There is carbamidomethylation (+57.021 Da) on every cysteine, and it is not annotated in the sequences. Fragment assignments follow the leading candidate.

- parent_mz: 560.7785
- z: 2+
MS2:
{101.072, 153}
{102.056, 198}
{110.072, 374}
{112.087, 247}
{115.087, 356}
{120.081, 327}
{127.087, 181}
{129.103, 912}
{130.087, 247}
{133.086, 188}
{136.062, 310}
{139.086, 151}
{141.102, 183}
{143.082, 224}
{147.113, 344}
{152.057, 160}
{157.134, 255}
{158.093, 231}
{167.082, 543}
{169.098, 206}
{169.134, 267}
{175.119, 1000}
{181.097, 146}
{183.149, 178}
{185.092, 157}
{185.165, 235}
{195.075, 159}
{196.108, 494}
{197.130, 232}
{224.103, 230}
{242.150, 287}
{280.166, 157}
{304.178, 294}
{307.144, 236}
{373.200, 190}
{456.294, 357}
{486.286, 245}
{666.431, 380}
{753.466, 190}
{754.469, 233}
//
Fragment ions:
129.10: y1-H2O
115.09: a2
147.11: y1
242.15: b3
130.09: y1-NH3
307.14: y2
143.08: b2
Sequences that fit: {"AAVIVDNMCK": 0.90}
Mods: only the fixed ones
Chemical formula: C46H81N13O15S2
Calculated monoisotopic mass: 1119.5417 Da
Explained intensity: 23%
Bond coverage: 4 of 9
Precursor neutral mass: 1119.542 Da

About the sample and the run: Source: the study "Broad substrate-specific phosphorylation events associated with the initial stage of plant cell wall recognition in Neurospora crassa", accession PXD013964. Taxon: Neurospora crassa. Conditions of this sample: strain: FGSC 2489; genotype: wild type; medium: Vogel's salts, pre-grown on 2% sucrose; treatment: D-xylose; dose: 2 mM; time: 2 minute; extract: IMAC phosphopeptide enrichment. Proteolysis: trypsin. Acquisition was done on Q Exactive.